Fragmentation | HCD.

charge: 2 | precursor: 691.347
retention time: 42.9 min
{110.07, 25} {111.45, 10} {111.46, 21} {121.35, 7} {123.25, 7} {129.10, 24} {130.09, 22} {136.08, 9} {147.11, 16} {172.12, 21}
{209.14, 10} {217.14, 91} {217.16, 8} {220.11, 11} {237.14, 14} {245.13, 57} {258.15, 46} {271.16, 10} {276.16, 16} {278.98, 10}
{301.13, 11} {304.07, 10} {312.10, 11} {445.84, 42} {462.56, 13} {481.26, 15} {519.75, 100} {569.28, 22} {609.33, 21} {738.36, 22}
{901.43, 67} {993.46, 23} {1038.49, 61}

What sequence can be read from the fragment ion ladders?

The neutral mass of the precursor (m/z 691.347, 2+) is 1380.679 Da.

y series, C-terminal residue first, counted from water plus a proton (19.018):
y1 147.11: +128.09 = K
y2 276.16: +129.05 = E
y(n) 609.33: +333.17 = a gap, left open
y(n) 738.36: +129.03 = E
y(n) 901.43: +163.07 = Y
y(n) 1038.49: +137.06 = H
The last y ion falls 343.20 short of MH+, which corresponds to a gap, left open

Take a proton (1.007) as the start and read the b series from the N-terminus:
b2 245.13: +244.12 = perhaps F + P, or L/I + M (order unknown)
b4 481.26: +236.13 = perhaps H + V (order unknown)
b(n) 993.46: +512.20 = a gap, left open
Last b -> MH+ - H2O (whole peptide): 370.22 = a gap, left open

From b 245.13, y 1038.49 and the neutral mass: 99.07 = V
From b 993.46, y 609.33 and the neutral mass: 220.10 = perhaps G + Y (order unknown)
From b 993.46, y 276.16 and the neutral mass: 113.07 = L/I

These singly charged ions give only part of the sequence: [gap 244.12]VHYE[gap 220.10]LEK. L = Leu or Ile.

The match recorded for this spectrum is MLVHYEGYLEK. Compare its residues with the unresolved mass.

ML accounts for the 244.12 gap (calc. 244.125).
GY accounts for the 220.10 gap (calc. 220.085).
The whole peptide comes to 1380.675 Da, against 1380.679 measured.

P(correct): 0.99
Annotation:
110.07,immonium H
129.10,y1-H2O
130.09,y1-NH3
136.08,immonium Y
147.11,y1
209.14,internal VH-CO
217.14,a2
237.14,internal VH
245.13,b2
258.15,y2-H2O
276.16,y2
301.13,internal HY
481.26,b4
519.75,y8++
569.28,y9++
609.33,y5
738.36,y6
901.43,y7
993.46,b8
1038.49,y8